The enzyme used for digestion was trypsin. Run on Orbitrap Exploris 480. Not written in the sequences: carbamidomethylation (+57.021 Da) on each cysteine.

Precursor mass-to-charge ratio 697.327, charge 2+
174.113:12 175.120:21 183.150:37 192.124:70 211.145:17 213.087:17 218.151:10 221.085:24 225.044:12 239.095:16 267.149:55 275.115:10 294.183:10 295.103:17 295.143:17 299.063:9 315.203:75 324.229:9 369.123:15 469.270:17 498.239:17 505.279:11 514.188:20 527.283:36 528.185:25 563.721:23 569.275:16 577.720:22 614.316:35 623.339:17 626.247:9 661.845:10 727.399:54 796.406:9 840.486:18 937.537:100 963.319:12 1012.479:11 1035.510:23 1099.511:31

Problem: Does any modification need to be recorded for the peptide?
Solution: Yes, this peptide has oxidation on M10.

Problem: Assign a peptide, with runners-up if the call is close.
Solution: FFSSENLAGM[+15.9949]FK (secure, 99%)

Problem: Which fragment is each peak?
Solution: {"267.149": "a2", "1099.511": "y10", "1035.510": "y10-64", "295.143": "b2", "498.239": "y4", "569.275": "y5", "1012.479": "y9", "505.279": "y5-64", "294.183": "y2", "796.406": "y7"}